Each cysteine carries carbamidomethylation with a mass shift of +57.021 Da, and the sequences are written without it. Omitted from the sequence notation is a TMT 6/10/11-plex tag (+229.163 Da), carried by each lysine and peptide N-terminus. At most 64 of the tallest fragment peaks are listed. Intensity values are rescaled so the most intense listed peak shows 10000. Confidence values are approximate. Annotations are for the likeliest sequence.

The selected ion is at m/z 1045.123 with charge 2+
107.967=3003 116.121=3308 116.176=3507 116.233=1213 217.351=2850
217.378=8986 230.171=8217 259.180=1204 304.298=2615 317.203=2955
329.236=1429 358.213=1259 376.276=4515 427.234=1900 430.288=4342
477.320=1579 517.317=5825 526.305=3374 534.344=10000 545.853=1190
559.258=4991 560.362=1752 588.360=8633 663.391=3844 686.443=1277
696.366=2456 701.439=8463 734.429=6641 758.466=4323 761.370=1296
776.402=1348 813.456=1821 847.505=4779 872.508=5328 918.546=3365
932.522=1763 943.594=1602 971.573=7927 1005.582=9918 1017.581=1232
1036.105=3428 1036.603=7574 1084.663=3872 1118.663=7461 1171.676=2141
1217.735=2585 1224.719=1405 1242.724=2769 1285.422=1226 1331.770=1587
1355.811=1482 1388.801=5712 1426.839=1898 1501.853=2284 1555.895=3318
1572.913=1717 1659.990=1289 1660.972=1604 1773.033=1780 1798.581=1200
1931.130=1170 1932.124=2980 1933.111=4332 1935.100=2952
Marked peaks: 376.276 -> y(1) +K | 477.320 -> y(2) +T | 534.344 -> y(3) +G | 663.391 -> y(4) +E | 734.429 -> y(5) +A | 847.505 -> y(6) +L | 918.546 -> y(7) +A | 1005.582 -> y(8) +S | 1118.663 -> y(9) +I | 1217.735 -> y(10) +V | 1331.770 -> y(11) +N | 1388.801 -> y(12) +G | 1501.853 -> y(13) +L | 1572.913 -> y(14) +A | 1773.033 -> y(16) +LS | 317.203 -> b(1) +S | 430.288 -> b(2) +L | 517.317 -> b(3) +S | 588.360 -> b(4) +A | 701.439 -> b(5) +L | 758.466 -> b(6) +G | 872.508 -> b(7) +N | 971.573 -> b(8) +V | 1084.663 -> b(9) +I | 1171.676 -> b(10) +S | 1242.724 -> b(11) +A | 1355.811 -> b(12) +L | 1426.839 -> b(13) +A | 1555.895 -> b(14) +E | 1224.719 -> b(11)-H2O | 560.362 -> a(4) | 1036.105 -> precursor-H2O++ | 1036.603 -> precursor-NH3++ | 230.171 -> whole tag
Candidates, best first:
1) SLSALGNVISALAEGTK: very strong, 99%
Modifications: only the fixed ones
Molecular formula: C86[13C]8H163N21[15N]2O29
Intensity explained: 69%
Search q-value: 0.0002
Measured neutral mass: 2088.231 Da
Residues whose order the peaks leave open: none

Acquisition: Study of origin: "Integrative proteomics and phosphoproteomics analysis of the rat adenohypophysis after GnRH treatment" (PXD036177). Species of origin: Rattus norvegicus. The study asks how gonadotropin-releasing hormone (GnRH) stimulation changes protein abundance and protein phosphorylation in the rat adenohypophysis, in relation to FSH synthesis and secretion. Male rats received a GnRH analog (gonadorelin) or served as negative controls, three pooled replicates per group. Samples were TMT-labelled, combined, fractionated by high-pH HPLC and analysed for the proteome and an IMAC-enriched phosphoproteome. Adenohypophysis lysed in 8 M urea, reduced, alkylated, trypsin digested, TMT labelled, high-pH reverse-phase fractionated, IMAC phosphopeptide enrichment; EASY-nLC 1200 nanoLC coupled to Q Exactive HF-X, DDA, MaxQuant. Conditions of this sample: material: adenohypophysis; multiplexed conditions: negative control and GnRH (gonadorelin) treated. The digest was prepared with trypsin. The data were collected using HCD fragmentation.